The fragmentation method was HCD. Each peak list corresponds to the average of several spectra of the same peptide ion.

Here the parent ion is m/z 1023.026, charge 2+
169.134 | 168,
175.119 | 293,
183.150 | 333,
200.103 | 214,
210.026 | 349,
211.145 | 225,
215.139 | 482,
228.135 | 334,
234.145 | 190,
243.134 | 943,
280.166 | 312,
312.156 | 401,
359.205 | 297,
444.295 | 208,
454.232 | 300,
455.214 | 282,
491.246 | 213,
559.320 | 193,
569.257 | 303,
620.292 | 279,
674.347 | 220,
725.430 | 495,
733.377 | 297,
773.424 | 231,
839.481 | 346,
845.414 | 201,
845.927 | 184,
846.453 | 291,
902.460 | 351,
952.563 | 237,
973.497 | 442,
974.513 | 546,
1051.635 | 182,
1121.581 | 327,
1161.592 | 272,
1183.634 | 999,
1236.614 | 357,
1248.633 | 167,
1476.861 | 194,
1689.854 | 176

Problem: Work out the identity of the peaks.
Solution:
234.15  y2
491.25  y4
620.29  y5
733.38  y6
846.45  y7
974.51  y9
1121.58  y10
1236.61  y11
1689.85  y15
845.41  y15^2+
243.13  b2
215.14  a2
454.23  internal PS(+27.99)LQ
455.21  internal ELPS(+27.99)
569.26  internal PS(+27.99)LQD
845.93  y15^2+ 13C

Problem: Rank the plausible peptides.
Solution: LELPS(+27.99)LQDFGALLEEQSK
Match probability: 99%

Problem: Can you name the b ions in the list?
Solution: b2.